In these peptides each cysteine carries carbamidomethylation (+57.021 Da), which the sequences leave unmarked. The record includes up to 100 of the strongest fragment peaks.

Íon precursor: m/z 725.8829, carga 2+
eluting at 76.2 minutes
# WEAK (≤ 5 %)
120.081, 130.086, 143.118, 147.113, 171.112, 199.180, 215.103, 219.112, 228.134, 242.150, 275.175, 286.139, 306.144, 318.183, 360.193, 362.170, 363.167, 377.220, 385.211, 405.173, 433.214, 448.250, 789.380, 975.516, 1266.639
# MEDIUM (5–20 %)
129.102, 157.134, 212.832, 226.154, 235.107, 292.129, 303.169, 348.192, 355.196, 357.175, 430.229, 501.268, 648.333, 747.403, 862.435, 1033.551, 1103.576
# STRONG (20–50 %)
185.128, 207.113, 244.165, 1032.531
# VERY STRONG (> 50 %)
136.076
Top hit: LAYAGLDVFAGEPK, probability 0.99
Mods: none | Explained intensity: 92% | Backbone bonds with an ion: 11 of 13 | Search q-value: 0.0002 | Observed mass: 1449.751 Da | Order not shown by the fragments: L1-A2, G11-E12
Ion assignments: {"147.113": "y1 +K", "244.165": "y2 +P", "430.229": "y4 +GE", "501.268": "y5 +A", "648.333": "y6 +F", "747.403": "y7 +V", "862.435": "y8 +D", "975.516": "y9 +L", "1032.531": "y10 +G", "1103.576": "y11 +A", "1266.639": "y12 +Y", "185.128": "b2 +LA", "348.192": "b3 +Y", "129.102": "y1-H2O", "130.086": "y1-NH3", "226.154": "y2-H2O", "355.196": "y3-H2O", "157.134": "a2", "143.118": "int GL-CO", "171.112": "int GL", "207.113": "int AY-CO", "215.103": "int DV", "219.112": "int FA", "235.107": "int AY", "242.150": "int AGL", "286.139": "int GLD", "292.129": "int YAG", "306.144": "int AYA", "318.183": "int VFA", "357.175": "int AGLD", "362.170": "int DVF", "363.167": "int AYAG", "385.211": "int GLDV", "120.081": "immonium F", "136.076": "immonium Y"}

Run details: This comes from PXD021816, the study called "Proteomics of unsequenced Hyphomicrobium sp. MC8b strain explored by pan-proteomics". The sample material stems from Hyphomicrobium sp. MC8b. Conditions of this sample: strain: MC8b; material: cells; medium: mineral minimal medium; time: exponential phase; genome: PRJEB40967. Proteins were proteolysed with trypsin. The measurements were made on Q Exactive HF.